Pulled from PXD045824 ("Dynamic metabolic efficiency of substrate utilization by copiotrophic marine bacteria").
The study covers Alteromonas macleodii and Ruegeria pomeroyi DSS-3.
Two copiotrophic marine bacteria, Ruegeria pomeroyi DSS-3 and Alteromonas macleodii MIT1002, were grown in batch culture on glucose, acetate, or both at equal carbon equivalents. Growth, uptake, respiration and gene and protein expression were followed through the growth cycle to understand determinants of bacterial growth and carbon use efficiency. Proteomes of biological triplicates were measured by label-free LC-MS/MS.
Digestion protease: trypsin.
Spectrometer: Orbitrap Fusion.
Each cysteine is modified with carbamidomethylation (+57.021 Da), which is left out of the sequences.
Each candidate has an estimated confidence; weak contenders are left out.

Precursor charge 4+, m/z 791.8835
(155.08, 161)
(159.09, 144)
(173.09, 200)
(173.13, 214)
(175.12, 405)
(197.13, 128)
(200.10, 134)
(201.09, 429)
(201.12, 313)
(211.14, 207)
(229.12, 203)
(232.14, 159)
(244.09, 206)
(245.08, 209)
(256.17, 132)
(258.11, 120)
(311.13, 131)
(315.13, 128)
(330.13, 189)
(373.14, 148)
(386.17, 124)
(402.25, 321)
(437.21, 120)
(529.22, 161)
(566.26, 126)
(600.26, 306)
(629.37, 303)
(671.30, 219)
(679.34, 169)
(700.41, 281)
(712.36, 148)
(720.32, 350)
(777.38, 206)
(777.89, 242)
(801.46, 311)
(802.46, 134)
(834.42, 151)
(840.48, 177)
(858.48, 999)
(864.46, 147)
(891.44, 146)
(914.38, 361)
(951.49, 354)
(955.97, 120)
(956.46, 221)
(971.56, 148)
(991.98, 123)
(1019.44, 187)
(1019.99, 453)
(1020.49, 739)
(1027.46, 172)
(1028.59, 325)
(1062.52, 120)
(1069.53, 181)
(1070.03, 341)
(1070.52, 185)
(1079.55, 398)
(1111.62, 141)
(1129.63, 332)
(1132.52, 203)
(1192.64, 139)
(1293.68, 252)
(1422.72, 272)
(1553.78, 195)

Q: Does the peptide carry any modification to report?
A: No reportable modification.

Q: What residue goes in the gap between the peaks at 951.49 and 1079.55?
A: The observed gap, 128.06, agrees with the residue mass of glutamine (Q), 128.06.

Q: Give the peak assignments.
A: 175.12 = y1+; 437.21 = y3+; 566.26 = y4+; 679.34 = y5+; 864.46 = y7+; 951.49 = y8+; 1079.55 = y9+; 1192.64 = y10+; 1293.68 = y11+; 1422.72 = y12+; 1553.78 = y13+; 777.38 = y13++; 891.44 = y15++; 955.97 = y16++; 1019.99 = y18++; 1069.53 = y19++; 201.09 = b2+; 330.13 = b3+; 529.22 = b5+; 600.26 = b6+; 671.30 = b7+; 914.38 = b10+; 1027.46 = b11+; 1062.52 = y9-NH3+; 173.09 = a2+; 200.10 = AAG internal; 244.09 = GAD internal; 258.11 = GAE internal; 315.13 = AGAD internal; 373.14 = GAED internal; 777.89 = y13++ isotope; 956.46 = y16++ isotope; 1020.49 = y18++ isotope; 1070.03 = y19++ isotope

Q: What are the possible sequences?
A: AEEAQAAGADIVGAEDLMETIQSGKIEFDR, probability 99%

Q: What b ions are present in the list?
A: b2, b3, b5, b6, b7, b10 and b11.

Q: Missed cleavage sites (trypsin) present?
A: Missed after K25; count 1.

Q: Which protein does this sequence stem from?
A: Large ribosomal subunit protein uL1 (rplA, Q5LMQ0, Ruegeria pomeroyi), residues 84 to 113.

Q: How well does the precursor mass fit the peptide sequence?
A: The m/z calculates to 791.8818, so the error is +2.2 ppm.